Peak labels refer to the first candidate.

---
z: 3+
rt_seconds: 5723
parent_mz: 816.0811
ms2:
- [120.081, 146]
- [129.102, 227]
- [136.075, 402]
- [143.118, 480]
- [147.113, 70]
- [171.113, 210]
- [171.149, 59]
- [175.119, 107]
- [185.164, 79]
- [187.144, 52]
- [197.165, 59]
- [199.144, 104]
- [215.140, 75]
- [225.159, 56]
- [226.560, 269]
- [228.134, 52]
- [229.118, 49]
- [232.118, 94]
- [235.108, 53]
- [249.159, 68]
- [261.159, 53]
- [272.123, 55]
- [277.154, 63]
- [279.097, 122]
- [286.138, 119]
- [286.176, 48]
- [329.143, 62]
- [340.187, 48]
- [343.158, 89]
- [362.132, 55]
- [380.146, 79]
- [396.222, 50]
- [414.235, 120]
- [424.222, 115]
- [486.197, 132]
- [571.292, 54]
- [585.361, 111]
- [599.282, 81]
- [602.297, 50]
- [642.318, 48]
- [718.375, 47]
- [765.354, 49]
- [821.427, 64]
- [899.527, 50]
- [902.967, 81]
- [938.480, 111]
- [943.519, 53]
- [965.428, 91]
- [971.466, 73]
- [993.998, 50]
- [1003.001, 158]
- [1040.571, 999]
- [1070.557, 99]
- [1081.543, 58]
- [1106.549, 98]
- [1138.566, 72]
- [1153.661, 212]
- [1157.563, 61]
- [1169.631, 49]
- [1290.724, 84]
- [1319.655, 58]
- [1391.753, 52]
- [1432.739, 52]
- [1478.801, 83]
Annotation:
136.075  imm(Y)
143.118  a2
171.113  b2
175.119  y1
228.134  internal-QV
229.118  internal-LD
235.108  internal-AY
272.123  internal-DGV
286.138  b3
343.158  b4
396.222  internal-LPGQ
424.222  b5-H2O
642.318  b7
821.427  y14++
902.967  y15++
938.480  y16++
943.519  y8
993.998  y17-H2O++
1003.001  y17++
1040.571  y9
1138.566  y20++
1153.661  y10
1290.724  y11
1391.753  y12
1478.801  y13
Leading candidate: GLDGVEAYYSTHLPGQVEELLR [0.99]
Calculated monoisotopic mass: 2445.2176 Da
Share of listed intensity explained: 54%
Bonds covered: 14 of 21
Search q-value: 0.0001
Taxon: Fervidobacterium pennivorans
Observed mass: 2445.221 Da
Residues the ladder does not order: G1-L2, G15-L21

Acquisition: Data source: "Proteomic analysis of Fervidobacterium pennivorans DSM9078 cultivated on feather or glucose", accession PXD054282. The specimen is from Fervidobacterium pennivorans DSM 9078. Conditions of this sample: strain: DSM 9078; genome: CP003260. Digest: trypsin. Acquired on Orbitrap Exploris 480.